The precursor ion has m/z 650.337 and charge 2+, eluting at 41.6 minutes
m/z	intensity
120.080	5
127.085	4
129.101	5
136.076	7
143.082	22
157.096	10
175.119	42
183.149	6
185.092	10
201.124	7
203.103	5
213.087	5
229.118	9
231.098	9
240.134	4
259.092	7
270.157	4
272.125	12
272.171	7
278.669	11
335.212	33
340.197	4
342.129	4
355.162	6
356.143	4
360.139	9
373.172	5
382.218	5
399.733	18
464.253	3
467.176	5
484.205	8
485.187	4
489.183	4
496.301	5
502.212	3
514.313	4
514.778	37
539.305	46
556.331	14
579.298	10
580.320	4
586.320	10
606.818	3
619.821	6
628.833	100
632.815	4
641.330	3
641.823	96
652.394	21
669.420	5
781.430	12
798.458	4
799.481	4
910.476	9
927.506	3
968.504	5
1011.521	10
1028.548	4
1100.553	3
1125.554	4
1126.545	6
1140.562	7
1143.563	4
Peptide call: (+43.01)-VETEELPQRR
Assignment confidence: very likely
Modifications: carbamylation on the N-terminus
Theoretical neutral mass: 1298.6579 Da
Backbone bonds with an ion: 7 of 9
Neutral mass: 1298.659 Da
Order taken from the database: P7-R9
Assigned peaks:
y1 175.119
y4 556.331
y5 669.420
y5²⁺ 335.212
y6 798.458
y6²⁺ 399.733
y7 927.506
y7²⁺ 464.253
y8 1028.548
y8²⁺ 514.778
y9²⁺ 579.298
b1 143.082
b2 272.125
b3 373.172
b4 502.212
b9 1125.554
y4-NH3 539.305
y5-NH3 652.394
y6-NH3 781.430
y7-NH3 910.476
y8-NH3 1011.521
y9-NH3 1140.562
b3-H2O 355.162
b4-H2O 484.205
parent-H2O²⁺ 641.330
parent-NH3²⁺ 641.823
internal-ET-CO 203.103
internal-ET-H2O 213.087
internal-ET 231.098
internal-EE 259.092
internal-ETE-H2O 342.129
internal-ETE 360.139
internal-PQR 382.218
internal-ETEE 489.183

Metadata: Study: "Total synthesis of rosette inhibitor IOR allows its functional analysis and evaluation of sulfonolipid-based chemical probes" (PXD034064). The proteins were cleaved with trypsin.